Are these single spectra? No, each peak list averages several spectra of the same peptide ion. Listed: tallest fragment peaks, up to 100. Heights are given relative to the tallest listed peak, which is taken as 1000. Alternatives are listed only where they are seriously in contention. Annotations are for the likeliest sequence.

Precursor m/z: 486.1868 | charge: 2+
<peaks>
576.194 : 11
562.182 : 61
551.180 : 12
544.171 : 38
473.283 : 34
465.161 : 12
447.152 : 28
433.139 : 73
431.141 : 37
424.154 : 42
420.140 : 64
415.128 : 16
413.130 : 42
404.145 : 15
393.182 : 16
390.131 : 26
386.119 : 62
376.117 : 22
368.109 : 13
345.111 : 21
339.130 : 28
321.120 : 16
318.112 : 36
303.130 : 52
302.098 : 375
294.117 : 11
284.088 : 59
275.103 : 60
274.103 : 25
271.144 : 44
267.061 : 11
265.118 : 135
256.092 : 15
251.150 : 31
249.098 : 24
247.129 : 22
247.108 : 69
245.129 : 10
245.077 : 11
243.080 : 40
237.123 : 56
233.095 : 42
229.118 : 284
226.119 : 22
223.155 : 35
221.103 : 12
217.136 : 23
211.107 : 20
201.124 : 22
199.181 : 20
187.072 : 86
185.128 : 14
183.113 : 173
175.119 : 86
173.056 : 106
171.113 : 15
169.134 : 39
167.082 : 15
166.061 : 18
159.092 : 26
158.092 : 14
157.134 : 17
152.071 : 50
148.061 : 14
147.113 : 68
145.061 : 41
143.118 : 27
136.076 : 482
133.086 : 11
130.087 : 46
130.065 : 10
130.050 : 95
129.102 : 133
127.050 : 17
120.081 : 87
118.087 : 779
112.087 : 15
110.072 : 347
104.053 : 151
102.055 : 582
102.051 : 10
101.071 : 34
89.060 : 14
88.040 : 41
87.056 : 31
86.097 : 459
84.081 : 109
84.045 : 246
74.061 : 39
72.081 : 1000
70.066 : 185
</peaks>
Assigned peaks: 118.09 (y1+); 247.13 (y2+); 173.06 (b2+); 302.10 (b3+); 433.14 (b4+); 562.18 (b5+); 229.12 (y2-H2O+); 284.09 (b3-H2O+); 415.13 (b4-H2O+); 544.17 (b5-H2O+); 88.04 (a1+); 145.06 (a2+); 274.10 (a3+); 187.07 (GE internal); 318.11 (GEM internal); 390.13 (EME internal); 424.15 (MEY internal); 447.15 (GEME internal); 72.08 (imm. V); 84.05 (imm. E-H2O); 102.06 (imm. E); 104.05 (imm. M); 136.08 (imm. Y)
Call: DGEMEYEV 99%
Mods: none
Molecular formula: C40H58N8O18S
Theoretical neutral mass: 970.3590 Da
Bond coverage: 6 of 7
Source protein: UPF0053 protein YegH (yegH, P76389)
Order taken from the database: D1-G2

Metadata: Sample species: Escherichia coli. Fragmented using HCD.